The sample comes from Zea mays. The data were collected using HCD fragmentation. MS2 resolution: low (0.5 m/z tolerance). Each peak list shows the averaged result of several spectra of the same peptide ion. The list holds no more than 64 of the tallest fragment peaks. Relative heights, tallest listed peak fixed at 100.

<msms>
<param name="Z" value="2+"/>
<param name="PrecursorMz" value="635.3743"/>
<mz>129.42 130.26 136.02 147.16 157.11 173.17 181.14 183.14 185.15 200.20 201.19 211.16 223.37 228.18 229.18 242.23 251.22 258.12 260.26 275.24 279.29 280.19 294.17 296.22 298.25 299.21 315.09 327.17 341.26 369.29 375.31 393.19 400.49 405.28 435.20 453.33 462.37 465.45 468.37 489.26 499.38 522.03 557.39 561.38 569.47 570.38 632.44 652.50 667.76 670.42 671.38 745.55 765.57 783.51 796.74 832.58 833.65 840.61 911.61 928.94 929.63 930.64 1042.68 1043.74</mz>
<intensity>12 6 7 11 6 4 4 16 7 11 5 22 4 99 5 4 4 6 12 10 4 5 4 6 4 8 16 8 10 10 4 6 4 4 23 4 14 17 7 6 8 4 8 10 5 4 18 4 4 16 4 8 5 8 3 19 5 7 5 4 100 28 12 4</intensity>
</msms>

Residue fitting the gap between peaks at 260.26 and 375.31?
The spacing comes out at 115.05. That corresponds to aspartate (D), residue mass 115.03.

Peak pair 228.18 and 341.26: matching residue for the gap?
Difference 113.08, in line with leucine or isoleucine (L/I) (residue mass 113.08).

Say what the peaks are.
147.16 is y1 +K, 260.26 is y2 +L, 375.31 is y3 +D, 462.37 is y4 +S, 561.38 is y5 +V, 632.44 is y6 +A, 745.55 is y7 +I, 832.58 is y8 +S, 929.63 is y9 +P, 465.45 is y9^2+, 1042.68 is y10 +L, 522.03 is y10^2+, 228.18 is b2 +LN, 341.26 is b3 +L, 242.23 is y2-H2O, 911.61 is y9-H2O, 211.16 is b2-NH3, 200.20 is a2, 833.65 is y8 M+1, 930.64 is y9 M+1, 1043.74 is y10 M+1

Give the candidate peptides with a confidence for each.
LNLPSIAVSDLK
Confidence: 99%

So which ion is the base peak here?
It is y9 at m/z 929.63: the last 9 residues (PSIAVSDLK), charge 1+.